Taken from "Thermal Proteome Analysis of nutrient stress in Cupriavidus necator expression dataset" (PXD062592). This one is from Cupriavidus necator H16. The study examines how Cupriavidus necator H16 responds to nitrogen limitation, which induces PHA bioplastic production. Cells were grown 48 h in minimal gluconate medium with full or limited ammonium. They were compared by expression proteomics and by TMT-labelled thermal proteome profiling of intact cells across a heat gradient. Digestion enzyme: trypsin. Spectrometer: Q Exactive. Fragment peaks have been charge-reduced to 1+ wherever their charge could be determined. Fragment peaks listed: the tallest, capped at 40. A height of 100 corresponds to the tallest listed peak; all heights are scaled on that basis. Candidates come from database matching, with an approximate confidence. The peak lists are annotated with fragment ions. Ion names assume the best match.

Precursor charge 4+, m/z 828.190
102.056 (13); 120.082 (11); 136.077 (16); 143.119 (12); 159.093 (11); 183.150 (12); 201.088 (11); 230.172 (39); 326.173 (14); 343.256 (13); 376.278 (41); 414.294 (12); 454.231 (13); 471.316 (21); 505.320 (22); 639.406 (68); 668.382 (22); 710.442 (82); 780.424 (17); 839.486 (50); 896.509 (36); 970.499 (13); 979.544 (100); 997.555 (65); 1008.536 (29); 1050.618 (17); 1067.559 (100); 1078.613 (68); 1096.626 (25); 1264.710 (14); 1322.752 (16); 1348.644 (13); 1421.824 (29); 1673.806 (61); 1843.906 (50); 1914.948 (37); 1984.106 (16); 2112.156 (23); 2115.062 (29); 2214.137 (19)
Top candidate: not identified
Observed mass: 3308.731 Da